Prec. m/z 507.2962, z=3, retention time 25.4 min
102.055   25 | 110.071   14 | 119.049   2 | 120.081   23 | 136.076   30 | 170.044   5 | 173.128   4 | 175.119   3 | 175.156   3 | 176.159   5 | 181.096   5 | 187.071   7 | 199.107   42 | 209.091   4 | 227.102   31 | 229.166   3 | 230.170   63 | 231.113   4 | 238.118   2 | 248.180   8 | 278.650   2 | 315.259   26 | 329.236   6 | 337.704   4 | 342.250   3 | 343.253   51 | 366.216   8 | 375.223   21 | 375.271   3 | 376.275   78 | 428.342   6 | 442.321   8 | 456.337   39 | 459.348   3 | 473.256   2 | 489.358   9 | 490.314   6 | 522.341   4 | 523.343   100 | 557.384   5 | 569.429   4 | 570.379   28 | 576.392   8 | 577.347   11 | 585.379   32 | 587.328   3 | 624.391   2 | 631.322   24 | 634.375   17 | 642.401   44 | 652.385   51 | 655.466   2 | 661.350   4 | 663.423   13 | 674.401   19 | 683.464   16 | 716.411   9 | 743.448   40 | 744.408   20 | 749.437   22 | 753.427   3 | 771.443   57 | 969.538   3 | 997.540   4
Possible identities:
* [+229.1629]-IIEGEPEFK[+229.1629] (0.99)
Modified residues: a TMT 6/10/11-plex tag on the N-terminus and a TMT 6/10/11-plex tag on K9 | Elemental formula: C65[13C]8H116N12[15N]2O20 | Precursor mass error: -2.1 ppm | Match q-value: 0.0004 | Neutral mass: 1518.867 Da
Matched peaks:
102.055   25 = immonium E | 110.071   14 = none | 119.049   2 = none | 120.081   23 = immonium F | 136.076   30 = none | 170.044   5 = none | 173.128   4 = none | 175.119   3 = none | 175.156   3 = none | 176.159   5 = none | 181.096   5 = none | 187.071   7 = internal-EG | 199.107   42 = internal-EP-CO | 209.091   4 = internal-EP-H2O | 227.102   31 = internal-EP | 229.166   3 = none | 230.170   63 = intact tag | 231.113   4 = none | 238.118   2 = none | 248.180   8 = none | 278.650   2 = none | 315.259   26 = a1 | 329.236   6 = none | 337.704   4 = none | 342.250   3 = none | 343.253   51 = b1 | 366.216   8 = y4-H2O++ | 375.223   21 = y4++ | 375.271   3 = none | 376.275   78 = y1 | 428.342   6 = a2 | 442.321   8 = none | 456.337   39 = b2 | 459.348   3 = none | 473.256   2 = none | 489.358   9 = none | 490.314   6 = none | 522.341   4 = none | 523.343   100 = y2 | 557.384   5 = a3 | 569.429   4 = none | 570.379   28 = none | 576.392   8 = none | 577.347   11 = none | 585.379   32 = b3 | 587.328   3 = none | 624.391   2 = b4-H2O | 631.322   24 = none | 634.375   17 = y3-H2O | 642.401   44 = b4 | 652.385   51 = y3 | 655.466   2 = none | 661.350   4 = none | 663.423   13 = none | 674.401   19 = none | 683.464   16 = none | 716.411   9 = none | 743.448   40 = a5 | 744.408   20 = none | 749.437   22 = y4 | 753.427   3 = b5-H2O | 771.443   57 = b5 | 969.538   3 = a7 | 997.540   4 = b7
Another precursor seems to contribute: [+229.1629]-VIQLYPSNK[+229.1629] [z=3] - 442.321 [b2]; 490.314 [y2]; 570.379 [b3]; 577.347 [y3]; 674.401 [y4]; 683.464 [b4]

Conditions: Sample: Gallus gallus. Recorded for this sample: strain: specific-pathogen-free chicken; material: bursa of Fabricius; fraction: 5. Peptides were produced with trypsin as the protease. Instrument and fragmentation method: Q Exactive Plus, HCD.